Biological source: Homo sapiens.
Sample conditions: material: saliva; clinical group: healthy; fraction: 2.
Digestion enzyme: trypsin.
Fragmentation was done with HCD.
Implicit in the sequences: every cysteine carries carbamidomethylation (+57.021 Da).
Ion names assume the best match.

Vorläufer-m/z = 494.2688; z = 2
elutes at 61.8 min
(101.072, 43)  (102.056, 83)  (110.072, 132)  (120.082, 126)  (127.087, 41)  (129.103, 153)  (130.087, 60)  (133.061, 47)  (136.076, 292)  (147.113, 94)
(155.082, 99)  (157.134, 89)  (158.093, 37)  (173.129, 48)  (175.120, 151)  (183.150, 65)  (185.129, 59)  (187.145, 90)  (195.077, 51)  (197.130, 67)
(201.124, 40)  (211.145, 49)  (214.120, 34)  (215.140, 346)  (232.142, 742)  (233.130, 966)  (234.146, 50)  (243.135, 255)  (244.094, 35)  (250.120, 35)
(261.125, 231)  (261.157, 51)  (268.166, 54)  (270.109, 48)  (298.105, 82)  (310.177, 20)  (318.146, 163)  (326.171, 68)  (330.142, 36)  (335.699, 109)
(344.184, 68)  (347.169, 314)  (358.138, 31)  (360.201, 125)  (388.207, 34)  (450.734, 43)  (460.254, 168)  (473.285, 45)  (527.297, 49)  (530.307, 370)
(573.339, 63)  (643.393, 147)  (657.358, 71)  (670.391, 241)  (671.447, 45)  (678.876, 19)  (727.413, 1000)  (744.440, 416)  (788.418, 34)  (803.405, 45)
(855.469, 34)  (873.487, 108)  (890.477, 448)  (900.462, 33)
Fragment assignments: 175.120 is y1, 232.142 is y2, 347.169 is y3, 460.254 is y4, 573.339 is y5, 670.391 is y6, 335.699 is y6^2, 727.413 is y7, 890.477 is y8, 261.125 is b2, 318.146 is b3, 158.093 is y1-NH3, 330.142 is y3-NH3, 233.130 is a2, 127.087 is GP-CO internal, 155.082 is GP internal, 183.150 is PI-CO internal, 211.145 is PI internal, 268.166 is GPI internal, 136.076 is immonium Y
Sequence: PYGPIIN(+0.98)GR
Assignment confidence: confident
Runners-up: none close
Monoisotopic mass: 986.5185 Da
Mass error: +4.6 ppm
Taxon: Homo sapiens
Order taken from the database: none